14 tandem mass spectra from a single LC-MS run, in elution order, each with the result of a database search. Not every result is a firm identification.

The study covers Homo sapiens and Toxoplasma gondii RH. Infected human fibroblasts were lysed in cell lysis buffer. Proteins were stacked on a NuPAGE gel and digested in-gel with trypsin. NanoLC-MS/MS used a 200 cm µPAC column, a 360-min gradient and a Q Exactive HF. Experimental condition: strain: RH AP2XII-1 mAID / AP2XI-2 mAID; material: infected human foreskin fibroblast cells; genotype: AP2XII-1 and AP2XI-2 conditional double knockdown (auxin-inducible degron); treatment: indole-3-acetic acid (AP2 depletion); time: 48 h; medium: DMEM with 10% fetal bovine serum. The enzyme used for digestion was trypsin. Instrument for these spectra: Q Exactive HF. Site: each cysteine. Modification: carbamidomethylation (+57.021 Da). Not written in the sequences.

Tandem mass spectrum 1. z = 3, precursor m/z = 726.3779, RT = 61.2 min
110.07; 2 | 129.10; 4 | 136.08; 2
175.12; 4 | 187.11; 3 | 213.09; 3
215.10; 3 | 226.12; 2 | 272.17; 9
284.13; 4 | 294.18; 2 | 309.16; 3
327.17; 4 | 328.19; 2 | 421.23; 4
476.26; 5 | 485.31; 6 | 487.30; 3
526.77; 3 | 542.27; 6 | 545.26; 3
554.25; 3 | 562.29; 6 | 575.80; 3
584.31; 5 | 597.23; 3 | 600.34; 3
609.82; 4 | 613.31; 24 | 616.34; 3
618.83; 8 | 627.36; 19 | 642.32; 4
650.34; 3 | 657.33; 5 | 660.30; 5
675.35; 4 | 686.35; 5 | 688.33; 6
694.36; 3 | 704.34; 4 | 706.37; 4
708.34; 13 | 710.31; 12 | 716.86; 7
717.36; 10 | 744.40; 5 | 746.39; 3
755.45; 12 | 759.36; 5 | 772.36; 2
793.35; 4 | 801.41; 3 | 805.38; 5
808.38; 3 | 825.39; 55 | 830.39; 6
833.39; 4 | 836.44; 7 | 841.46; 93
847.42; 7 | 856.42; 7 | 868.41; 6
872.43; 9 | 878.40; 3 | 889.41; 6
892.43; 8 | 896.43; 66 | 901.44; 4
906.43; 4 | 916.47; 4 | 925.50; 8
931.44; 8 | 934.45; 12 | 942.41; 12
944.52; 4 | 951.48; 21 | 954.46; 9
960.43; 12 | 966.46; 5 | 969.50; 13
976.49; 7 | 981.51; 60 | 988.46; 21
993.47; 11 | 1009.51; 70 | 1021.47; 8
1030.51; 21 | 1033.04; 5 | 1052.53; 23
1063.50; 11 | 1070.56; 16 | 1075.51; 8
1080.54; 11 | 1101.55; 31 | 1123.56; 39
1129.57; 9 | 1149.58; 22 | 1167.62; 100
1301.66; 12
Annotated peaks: 175.12 y1 +R, 487.30 y4 +AQL, 616.34 y5 +E, 744.40 y6 +Q, 841.46 y7 +P, 421.23 y7^2, 1070.56 y9 +TQ, 1167.62 y10 +P, 584.31 y10^2, 542.27 b6, 613.31 b7 +A, 825.39 b9 +PD, 896.43 b10 +A, 1009.51 b11 +L, 476.26 y8-18^2, 575.80 y10-17^2, 981.51 a11, 213.09 PD internal, 226.12 QP internal, 284.13 APD internal
Assignment: RADAGAAPDALPTQPQEAQLR at M+1
Probability: 99%
Alternative assignments: none close
Monoisotopic mass: 2175.1032 Da
Intensity explained: 46%
Backbone bonds with an ion: 11 of 20
Organism: Toxoplasma gondii

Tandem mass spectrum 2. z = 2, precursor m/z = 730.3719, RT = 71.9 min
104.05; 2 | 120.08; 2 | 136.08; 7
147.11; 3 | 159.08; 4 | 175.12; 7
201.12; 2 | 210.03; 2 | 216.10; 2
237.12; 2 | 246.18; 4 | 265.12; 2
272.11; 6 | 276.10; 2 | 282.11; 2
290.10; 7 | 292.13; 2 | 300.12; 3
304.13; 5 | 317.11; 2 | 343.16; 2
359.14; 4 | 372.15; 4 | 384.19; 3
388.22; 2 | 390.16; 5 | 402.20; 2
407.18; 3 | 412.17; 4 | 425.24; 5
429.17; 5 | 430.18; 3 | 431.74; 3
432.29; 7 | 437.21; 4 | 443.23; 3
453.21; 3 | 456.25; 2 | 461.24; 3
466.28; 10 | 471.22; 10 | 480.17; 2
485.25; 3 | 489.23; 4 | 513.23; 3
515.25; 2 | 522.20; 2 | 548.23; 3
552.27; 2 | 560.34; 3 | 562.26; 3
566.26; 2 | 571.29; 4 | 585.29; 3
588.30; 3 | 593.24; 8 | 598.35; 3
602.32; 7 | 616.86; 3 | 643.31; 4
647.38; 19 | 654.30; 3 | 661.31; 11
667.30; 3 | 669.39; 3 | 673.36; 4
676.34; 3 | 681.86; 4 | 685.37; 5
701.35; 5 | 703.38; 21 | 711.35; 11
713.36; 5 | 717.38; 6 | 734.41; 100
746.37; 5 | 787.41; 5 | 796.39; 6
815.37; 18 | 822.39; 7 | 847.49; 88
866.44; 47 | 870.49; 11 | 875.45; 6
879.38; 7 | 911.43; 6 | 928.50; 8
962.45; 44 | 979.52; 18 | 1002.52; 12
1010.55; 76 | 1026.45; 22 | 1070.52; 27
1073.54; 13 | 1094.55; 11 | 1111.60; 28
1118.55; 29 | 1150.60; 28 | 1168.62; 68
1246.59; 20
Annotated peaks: 147.11 y1 +K, 246.18 y2 +V, 432.29 y4 +SV, 560.34 y5 +Q, 647.38 y6 +S, 734.41 y7 +S, 847.49 y8 +I, 1010.55 y9 +Y, 1111.60 y10 +T, 1168.62 y11 +G, 1026.45 b10, 717.38 y7-17, 1150.60 y11-18, 272.11 b3-18, 430.18 b5-18, 593.24 b6-18, 201.12 IS internal, 216.10 SQ internal, 237.12 TY-28 internal, 265.12 TY internal, 276.10 SMG internal, 390.16 SSQS internal, 104.05 imm(M), 136.08 imm(Y)
Assignment: ASMGTYISSQSVVK at M+2
Probability: 99%
Alternative assignments: none close
Monoisotopic mass: 1456.7232 Da
Intensity explained: 48%
Backbone bonds with an ion: 10 of 13
Organism: Toxoplasma gondii

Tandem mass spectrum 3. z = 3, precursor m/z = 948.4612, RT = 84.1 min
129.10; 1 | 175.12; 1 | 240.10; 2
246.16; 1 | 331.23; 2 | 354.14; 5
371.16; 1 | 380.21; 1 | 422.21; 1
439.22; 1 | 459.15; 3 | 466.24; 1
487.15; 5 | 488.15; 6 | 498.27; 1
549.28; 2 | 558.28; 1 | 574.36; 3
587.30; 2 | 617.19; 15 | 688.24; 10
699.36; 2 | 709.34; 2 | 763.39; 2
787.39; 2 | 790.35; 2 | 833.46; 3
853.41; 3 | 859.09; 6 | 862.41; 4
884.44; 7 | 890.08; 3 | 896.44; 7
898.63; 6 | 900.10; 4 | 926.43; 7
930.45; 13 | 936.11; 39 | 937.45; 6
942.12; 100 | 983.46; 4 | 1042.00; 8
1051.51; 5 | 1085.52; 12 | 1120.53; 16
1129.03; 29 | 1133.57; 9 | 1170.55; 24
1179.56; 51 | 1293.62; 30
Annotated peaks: 175.12 y1 +R, 246.16 y2 +A, 380.21 y6^2, 853.41 y13^2, 1042.00 y16^2 +TLY, 1085.52 y17^2 +S, 1129.03 y18^2 +S, 1179.56 y19^2 +T, 371.16 b3 +QQN, 926.43 y14-17^2, 1120.53 y18-17^2, 1170.55 y19-18^2, 240.10 b2-17, 354.14 b3-17, 466.24 b4-18, 942.12 precursor-17^3
Assignment: QQNLTSSTLYFQCRPEEERVEAR at M+2
Probability: 90%
Alternative assignments: none close
Monoisotopic mass: 2840.3512 Da
Intensity explained: 56%
Backbone bonds with an ion: 9 of 22
Organism: Toxoplasma gondii

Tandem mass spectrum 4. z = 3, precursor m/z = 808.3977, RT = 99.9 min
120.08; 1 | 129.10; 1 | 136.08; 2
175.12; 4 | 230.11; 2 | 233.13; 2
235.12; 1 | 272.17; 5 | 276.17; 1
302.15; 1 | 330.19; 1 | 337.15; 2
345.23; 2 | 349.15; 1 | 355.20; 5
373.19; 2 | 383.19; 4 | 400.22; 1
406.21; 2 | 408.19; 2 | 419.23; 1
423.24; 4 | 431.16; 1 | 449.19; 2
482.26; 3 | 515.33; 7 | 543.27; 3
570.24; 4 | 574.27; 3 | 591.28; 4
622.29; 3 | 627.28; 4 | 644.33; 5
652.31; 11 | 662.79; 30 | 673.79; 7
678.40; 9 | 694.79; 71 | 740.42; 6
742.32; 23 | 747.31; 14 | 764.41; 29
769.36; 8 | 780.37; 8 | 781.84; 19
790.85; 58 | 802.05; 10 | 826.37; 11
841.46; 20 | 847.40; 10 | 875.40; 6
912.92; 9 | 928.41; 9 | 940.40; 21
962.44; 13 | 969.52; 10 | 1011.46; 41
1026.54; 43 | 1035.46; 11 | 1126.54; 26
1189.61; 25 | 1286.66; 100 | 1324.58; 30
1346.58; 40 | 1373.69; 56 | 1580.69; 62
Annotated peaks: 175.12 y1 +R, 406.21 y4 +SSG, 543.27 y5 +H, 769.36 y7 +PE, 826.37 y8 +G, 1011.46 y10 +GQ, 1346.58 y13 +GYD, 673.79 y13^2, 742.32 y14^2 +H, 1580.69 y15 +P, 790.85 y15^2, 847.40 y16^2 +L, 912.92 y17^2 +M, 962.44 y18^2 +V, 230.11 b2 +QT, 400.22 b4 +GI, 302.15 y3-17, 781.84 y15-18^2, 383.19 b4-17, 482.26 b5-17, 802.05 precursor-18^3, 330.19 VVM internal, 570.24 PHGYD internal, 136.08 imm(Y)
Assignment: QTGIVVMLPHGYDGQGPEHSSGR at M+1
Probability: 99%
Alternative assignments: none close
Monoisotopic mass: 2421.1495 Da
Intensity explained: 36%
Backbone bonds with an ion: 14 of 22
Organism: Toxoplasma gondii

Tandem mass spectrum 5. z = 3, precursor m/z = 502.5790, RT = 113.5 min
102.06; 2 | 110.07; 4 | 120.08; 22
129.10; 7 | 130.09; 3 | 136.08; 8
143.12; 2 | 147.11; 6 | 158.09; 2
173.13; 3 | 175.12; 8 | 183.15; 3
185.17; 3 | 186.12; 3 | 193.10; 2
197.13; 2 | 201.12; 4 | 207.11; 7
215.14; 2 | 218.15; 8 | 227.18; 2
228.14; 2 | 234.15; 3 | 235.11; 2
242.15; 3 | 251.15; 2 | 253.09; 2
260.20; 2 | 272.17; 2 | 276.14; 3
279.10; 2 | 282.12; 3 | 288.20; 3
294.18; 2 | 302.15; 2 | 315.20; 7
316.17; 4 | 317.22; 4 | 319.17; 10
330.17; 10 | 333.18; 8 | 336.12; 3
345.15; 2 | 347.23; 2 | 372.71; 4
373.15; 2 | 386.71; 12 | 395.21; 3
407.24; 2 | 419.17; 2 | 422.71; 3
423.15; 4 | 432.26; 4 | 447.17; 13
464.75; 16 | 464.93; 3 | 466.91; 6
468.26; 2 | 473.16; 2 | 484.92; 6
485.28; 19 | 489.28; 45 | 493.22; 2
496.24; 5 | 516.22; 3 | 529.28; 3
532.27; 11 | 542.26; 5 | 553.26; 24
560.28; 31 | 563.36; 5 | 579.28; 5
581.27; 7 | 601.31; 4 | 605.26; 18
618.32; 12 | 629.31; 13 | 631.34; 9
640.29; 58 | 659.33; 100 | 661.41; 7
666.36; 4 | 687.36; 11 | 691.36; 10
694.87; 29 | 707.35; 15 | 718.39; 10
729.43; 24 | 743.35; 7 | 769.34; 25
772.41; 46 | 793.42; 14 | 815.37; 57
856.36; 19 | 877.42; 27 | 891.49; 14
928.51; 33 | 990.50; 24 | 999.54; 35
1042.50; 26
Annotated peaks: 175.12 y1 +R, 319.17 y3 +SG, 432.26 y4 +L, 489.28 y5 +G, 691.36 y7 +MA, 877.42 y9 +AD, 990.50 y10 +L, 235.11 b2 +SF, 516.22 b5 +GSH, 815.37 b8 +LAD, 158.09 y1-17, 302.15 y3-17, 207.11 a2, 242.15 AGL internal, 282.12 GSH internal, 395.21 GSHL internal, 110.07 imm(H), 120.08 imm(F)
Assignment: SFGSHLADMAGLSGR
Probability: 99%
Alternative assignments: none close
Monoisotopic mass: 1504.7093 Da
Mass error: +3.9 ppm
Intensity explained: 22%
Backbone bonds with an ion: 8 of 14
Organism: Toxoplasma gondii

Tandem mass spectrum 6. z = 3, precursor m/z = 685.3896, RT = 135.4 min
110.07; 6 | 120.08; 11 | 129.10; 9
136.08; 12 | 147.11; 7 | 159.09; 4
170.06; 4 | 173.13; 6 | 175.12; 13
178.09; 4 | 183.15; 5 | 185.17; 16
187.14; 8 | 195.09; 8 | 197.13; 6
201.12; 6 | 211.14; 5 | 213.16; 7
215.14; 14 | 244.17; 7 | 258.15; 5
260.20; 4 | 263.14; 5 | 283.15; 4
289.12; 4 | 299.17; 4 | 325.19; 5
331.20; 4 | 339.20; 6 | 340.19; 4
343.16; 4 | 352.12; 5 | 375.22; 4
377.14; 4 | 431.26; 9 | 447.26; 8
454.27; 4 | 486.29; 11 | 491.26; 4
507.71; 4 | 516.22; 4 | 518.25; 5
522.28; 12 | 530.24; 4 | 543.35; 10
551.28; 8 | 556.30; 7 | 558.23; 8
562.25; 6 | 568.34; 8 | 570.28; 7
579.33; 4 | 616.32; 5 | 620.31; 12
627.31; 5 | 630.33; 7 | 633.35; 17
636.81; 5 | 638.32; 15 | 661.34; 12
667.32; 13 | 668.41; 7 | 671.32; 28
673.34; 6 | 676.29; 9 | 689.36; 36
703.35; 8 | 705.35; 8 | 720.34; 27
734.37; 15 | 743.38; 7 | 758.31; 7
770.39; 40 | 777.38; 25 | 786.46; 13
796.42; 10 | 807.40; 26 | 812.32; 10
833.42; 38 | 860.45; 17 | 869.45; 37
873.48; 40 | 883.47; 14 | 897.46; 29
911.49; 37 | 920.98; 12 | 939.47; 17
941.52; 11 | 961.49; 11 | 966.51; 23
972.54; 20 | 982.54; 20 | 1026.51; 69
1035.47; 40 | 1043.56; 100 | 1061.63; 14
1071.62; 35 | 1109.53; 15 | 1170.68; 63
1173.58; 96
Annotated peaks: 147.11 y1 +K, 431.26 y4 +GVQ, 786.46 y7 +NQL, 873.48 y8 +S, 972.54 y9 +V, 1071.62 y10 +V, 1170.68 y11 +V, 920.98 y17^2, 213.16 b2 +LV, 770.39 b7, 883.47 b8 +L, 982.54 b9 +V, 129.10 y1-18, 258.15 y2-17, 185.17 a2, 299.17 QLG internal, 110.07 imm(H), 136.08 imm(Y)
Assignment: LVAEGYHLVVVSNQLGVQK at M+1
Probability: 99%
Alternative assignments: none close
Monoisotopic mass: 2052.1368 Da
Intensity explained: 23%
Backbone bonds with an ion: 9 of 18

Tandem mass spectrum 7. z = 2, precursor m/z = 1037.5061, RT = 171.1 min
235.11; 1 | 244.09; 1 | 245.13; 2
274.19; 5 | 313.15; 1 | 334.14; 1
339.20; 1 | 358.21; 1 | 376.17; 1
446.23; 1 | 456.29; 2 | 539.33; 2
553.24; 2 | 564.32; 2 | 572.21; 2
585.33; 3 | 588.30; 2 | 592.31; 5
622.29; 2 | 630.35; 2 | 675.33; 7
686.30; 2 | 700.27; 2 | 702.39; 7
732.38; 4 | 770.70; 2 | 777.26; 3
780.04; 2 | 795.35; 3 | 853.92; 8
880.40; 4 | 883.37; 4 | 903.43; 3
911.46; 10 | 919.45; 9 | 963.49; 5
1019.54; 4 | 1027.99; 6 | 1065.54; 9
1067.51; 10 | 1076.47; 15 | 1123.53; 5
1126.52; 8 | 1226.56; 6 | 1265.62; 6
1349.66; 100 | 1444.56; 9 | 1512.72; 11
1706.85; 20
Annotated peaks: 274.19 y2 +VR, 585.33 y5 +PVD, 1349.66 y11, 675.33 y11^2, 1706.85 y14 +PFL, 919.45 y15^2 +M, 235.11 b2 +AY, 1027.99 precursor-17^2, 245.13 PF internal, 358.21 PFL internal, 376.17 MPF internal
Assignment: AYMPFLPECYSKPVDVR at M+2
Probability: 80%
Alternative assignments: another sequence or form (20%)

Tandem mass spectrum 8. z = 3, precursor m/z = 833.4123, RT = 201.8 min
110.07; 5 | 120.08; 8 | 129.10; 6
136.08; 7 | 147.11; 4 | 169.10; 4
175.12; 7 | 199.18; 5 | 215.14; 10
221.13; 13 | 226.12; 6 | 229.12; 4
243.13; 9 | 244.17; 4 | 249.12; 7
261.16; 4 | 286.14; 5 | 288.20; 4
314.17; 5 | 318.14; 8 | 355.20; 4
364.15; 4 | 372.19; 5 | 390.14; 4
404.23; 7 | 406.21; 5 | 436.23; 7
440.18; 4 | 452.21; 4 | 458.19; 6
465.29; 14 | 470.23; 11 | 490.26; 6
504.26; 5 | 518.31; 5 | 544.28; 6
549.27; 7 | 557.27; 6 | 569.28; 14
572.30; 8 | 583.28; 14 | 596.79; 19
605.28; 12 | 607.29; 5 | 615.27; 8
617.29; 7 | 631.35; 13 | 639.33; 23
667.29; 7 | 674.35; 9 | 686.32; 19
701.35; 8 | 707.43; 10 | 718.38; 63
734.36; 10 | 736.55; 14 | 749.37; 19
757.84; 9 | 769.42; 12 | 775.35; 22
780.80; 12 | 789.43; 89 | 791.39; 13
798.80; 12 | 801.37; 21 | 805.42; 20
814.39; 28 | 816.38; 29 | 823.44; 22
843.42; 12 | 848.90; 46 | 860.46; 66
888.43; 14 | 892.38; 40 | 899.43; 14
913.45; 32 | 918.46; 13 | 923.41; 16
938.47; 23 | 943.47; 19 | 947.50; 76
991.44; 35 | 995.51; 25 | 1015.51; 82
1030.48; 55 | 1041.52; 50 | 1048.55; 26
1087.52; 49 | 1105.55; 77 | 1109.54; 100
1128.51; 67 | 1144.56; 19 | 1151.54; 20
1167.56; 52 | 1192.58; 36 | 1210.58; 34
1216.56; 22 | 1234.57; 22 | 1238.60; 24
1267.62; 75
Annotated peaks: 175.12 y1 +R, 404.23 y3 +TQ, 631.35 y5 +NL, 718.38 y6 +S, 789.43 y7 +A, 860.46 y8 +A, 947.50 y9 +S, 1048.55 y10 +T, 1105.55 y11 +G, 243.13 b2 +LE, 314.17 b3 +A, 701.35 y6-17, 843.42 y8-17, 544.28 y11-18^2, 215.14 a2, 120.08 imm(F)
Assignment: LEAAGELFTLDTEGTSAASNLTQR at M+3
Probability: 90%
Alternative assignments: none close
Monoisotopic mass: 2494.2187 Da
Intensity explained: 23%
Backbone bonds with an ion: 11 of 23
Organism: Toxoplasma gondii

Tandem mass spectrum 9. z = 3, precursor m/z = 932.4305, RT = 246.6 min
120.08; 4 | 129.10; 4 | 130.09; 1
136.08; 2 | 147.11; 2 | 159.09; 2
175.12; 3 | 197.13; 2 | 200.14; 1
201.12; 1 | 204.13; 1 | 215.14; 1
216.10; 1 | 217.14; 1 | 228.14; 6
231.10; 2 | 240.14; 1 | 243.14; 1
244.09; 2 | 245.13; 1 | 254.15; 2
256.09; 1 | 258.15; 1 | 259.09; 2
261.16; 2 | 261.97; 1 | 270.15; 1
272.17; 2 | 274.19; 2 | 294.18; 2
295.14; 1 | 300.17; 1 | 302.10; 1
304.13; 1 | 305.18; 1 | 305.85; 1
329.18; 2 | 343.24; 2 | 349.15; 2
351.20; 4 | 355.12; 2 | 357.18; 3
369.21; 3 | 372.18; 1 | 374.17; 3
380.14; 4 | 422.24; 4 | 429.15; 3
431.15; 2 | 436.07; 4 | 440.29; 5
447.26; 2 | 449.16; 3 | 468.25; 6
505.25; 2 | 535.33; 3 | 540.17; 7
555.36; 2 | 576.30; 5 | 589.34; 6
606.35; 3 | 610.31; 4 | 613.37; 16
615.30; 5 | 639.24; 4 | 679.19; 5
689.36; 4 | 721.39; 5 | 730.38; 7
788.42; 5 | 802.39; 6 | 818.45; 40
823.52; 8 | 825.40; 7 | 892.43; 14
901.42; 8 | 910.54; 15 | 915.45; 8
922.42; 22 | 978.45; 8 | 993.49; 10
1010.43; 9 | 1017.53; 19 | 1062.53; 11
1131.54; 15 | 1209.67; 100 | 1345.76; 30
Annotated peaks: 147.11 y1 +K, 204.13 y2 +G, 351.20 y3 +F, 422.24 y4 +A, 535.33 y5 +L, 606.35 y6 +A, 721.39 y7 +D, 818.45 y8 +P, 1017.53 y10 +AQ, 259.09 b2 +EE, 129.10 y1-18, 130.09 y1-17, 589.34 y6-17, 231.10 a2, 120.08 imm(F)
Assignment: EEPVSNHDELMSN[+0.9840]FFAQPDALAFGK at M+1
Probability: 45%
Alternative assignments: EEPVSN[+0.9840]HDELMSNFFAQPDALAFGK at M+1 (35%); EEPVSNHDELMSNFFAQPDALAFGK at M+2 (5%)

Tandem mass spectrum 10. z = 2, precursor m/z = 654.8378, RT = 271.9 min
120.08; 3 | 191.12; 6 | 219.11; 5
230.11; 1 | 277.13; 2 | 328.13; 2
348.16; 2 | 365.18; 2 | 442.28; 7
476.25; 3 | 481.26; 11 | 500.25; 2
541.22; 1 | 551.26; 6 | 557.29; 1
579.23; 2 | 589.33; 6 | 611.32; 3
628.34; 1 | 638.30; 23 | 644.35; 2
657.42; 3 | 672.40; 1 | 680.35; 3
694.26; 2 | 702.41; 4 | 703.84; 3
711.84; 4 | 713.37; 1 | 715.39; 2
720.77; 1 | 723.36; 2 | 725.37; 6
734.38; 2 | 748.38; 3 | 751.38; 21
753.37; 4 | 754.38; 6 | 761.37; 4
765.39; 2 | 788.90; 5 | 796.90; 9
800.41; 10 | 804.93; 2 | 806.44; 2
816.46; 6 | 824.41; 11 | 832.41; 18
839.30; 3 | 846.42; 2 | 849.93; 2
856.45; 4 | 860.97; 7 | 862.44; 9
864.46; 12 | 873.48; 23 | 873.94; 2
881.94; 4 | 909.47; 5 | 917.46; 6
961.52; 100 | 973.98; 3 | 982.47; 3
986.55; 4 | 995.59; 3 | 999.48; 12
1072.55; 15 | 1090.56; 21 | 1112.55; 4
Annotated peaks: 365.18 y2 +W[+31.9898]K, 551.26 y3 +W, 638.30 y4 +S, 751.38 y5 +L, 864.46 y6 +L, 961.52 y7 +P, 481.26 y7^2, 1090.56 y8 +E, 219.11 b2 +AF, 348.16 b3 +E, 1072.55 y8-18, 191.12 a2, 120.08 imm(F)
Assignment: AFEPLLSWW[+31.9898]K
Probability: 85%
Alternative assignments: another sequence or form (15%)
Monoisotopic mass: 1307.6550 Da
Mass error: +4.6 ppm
Intensity explained: 48%
Backbone bonds with an ion: 7 of 9
Organism: Toxoplasma gondii

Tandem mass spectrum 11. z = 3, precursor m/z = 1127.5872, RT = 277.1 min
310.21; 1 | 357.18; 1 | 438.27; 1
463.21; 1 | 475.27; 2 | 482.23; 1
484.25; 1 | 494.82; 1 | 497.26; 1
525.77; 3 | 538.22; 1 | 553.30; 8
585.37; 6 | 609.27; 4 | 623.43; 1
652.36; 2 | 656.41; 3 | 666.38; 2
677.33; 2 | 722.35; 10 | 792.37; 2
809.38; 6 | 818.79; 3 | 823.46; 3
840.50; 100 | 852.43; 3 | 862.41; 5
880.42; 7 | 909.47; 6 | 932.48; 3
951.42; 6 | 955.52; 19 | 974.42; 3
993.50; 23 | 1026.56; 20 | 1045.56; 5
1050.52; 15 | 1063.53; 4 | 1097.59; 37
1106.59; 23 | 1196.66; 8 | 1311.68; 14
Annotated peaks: 585.37 y5, 656.41 y6 +A, 840.50 y8 +PS, 955.52 y9 +D, 1026.56 y10 +A, 1097.59 y11 +A, 1196.66 y12 +V, 1311.68 y13 +D, 538.22 b5, 609.27 b6 +A, 722.35 b7 +L, 809.38 b8 +S, 880.42 b9 +A, 993.50 b10 +L, 497.26 b10^2, 1050.52 b11 +G, 525.77 b11^2, 823.46 y8-17, 862.41 b9-18, 310.21 LPV internal, 357.18 LQD internal, 438.27 PVLQ internal, 553.30 PVLQD internal, 652.36 PVLQDV internal
Assignment: HEAAEALSALGYESSLPVLQDVAADPSAPLTVR at M+3
Probability: 90%
Alternative assignments: none close
Monoisotopic mass: 3376.7151 Da
Intensity explained: 81%
Backbone bonds with an ion: 15 of 32

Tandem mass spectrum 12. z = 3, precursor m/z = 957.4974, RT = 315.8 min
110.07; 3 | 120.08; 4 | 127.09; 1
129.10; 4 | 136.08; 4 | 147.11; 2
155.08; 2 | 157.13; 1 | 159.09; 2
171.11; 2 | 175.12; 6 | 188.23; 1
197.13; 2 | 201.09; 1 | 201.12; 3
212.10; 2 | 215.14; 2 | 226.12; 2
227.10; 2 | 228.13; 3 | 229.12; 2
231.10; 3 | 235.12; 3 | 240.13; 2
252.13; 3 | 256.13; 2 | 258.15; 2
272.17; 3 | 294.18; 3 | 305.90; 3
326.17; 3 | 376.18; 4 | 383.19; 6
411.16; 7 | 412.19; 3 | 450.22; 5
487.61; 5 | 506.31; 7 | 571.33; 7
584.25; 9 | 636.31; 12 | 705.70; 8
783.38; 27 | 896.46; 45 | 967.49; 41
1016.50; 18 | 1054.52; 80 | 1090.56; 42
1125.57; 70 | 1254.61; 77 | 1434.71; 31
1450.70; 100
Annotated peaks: 175.12 y1 +R, 636.31 y5, 783.38 y6 +F, 896.46 y7 +L, 967.49 y8 +A, 1054.52 y9 +S, 1125.57 y10 +A, 1254.61 y11 +E, 1450.70 y13 +PV, 383.19 y6-18^2, 571.33 b12-17^2, 171.11 LG internal, 197.13 PV internal, 201.09 EA internal, 201.12 SI internal, 228.13 GAV internal, 229.12 VE internal, 240.13 AVS-18 internal, 258.15 AVS internal, 120.08 imm(F), 136.08 imm(Y)
Assignment: AKYPASILGAVSSSSPVEASALFQAFDR at M+1
Probability: 90%
Alternative assignments: none close
Monoisotopic mass: 2868.4658 Da
Intensity explained: 73%
Backbone bonds with an ion: 9 of 27
Organism: Toxoplasma gondii

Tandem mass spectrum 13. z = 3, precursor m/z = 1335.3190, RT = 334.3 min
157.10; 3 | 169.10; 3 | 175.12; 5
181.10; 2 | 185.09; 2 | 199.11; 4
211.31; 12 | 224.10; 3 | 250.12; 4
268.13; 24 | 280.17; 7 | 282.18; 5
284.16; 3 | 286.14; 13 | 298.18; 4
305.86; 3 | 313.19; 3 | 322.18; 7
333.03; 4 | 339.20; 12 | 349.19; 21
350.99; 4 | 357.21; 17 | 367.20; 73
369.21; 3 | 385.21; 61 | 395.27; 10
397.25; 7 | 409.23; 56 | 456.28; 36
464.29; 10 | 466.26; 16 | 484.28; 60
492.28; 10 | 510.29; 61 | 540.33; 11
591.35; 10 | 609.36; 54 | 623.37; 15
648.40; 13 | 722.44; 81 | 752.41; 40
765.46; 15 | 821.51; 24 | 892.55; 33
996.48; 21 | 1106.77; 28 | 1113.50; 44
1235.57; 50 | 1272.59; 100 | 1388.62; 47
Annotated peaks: 175.12 y1 +R, 409.23 y3 +PH, 623.37 y5 +LT, 752.41 y6 +E, 996.48 y8 +ED, 1272.59 y10 +FE, 185.09 b2 +SP, 286.14 b3 +T, 385.21 b4 +V, 484.28 b5 +V, 268.13 b3-18, 367.20 b4-18, 466.26 b5-18, 157.10 a2, 357.21 a4, 456.28 a5, 169.10 PA internal, 181.10 PT-18 internal, 199.11 PT internal, 280.17 PTV-18 internal, 282.18 PAI internal, 298.18 PTV internal, 395.27 PAIL internal, 609.36 PAILDV internal
Assignment: SPTVVPAILDVLVAM[+15.9949]GAEPDVQGGGPEDFEEDELTPHR at M+1
Probability: 85%
Alternative assignments: another sequence or form (15%)
Monoisotopic mass: 4001.9204 Da
Intensity explained: 55%
Backbone bonds with an ion: 10 of 37
Organism: Toxoplasma gondii

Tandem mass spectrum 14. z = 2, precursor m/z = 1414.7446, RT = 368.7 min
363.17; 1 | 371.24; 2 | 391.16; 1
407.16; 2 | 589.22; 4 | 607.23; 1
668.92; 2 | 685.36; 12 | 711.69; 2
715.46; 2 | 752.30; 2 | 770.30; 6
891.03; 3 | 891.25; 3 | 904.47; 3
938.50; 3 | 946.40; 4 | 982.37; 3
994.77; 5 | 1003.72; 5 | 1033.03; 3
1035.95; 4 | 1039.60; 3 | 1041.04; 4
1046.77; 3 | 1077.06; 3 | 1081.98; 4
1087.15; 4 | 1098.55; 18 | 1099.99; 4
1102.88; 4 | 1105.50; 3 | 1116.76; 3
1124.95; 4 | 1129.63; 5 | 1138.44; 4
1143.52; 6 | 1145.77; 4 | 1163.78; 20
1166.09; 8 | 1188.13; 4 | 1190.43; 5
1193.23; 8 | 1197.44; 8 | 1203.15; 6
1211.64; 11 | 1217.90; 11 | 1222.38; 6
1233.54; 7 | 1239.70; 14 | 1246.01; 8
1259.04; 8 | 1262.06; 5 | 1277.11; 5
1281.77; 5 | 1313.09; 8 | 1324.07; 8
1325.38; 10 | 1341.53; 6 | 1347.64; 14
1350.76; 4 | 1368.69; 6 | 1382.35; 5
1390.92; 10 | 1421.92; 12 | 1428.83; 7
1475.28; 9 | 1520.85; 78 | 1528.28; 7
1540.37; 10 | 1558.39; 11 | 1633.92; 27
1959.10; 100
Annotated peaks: 371.24 y3 +PVR, 685.36 y6 +NAE, 1098.55 y11, 1211.64 y12 +L, 1520.85 y15 +PVL, 1633.92 y16 +L, 1959.10 y19 +PEV, 607.23 b5, 770.30 b6 +Y, 589.22 b5-18, 752.30 b6-18, 363.17 SFQ internal, 391.16 FQD internal, 407.16 QDY internal
Assignment: ESFQDYVPEVLPVLLGGLADNAEPVR at M+1
Probability: 90%
Alternative assignments: none close
Monoisotopic mass: 2826.4440 Da
Intensity explained: 42%
Backbone bonds with an ion: 9 of 25
Organism: Toxoplasma gondii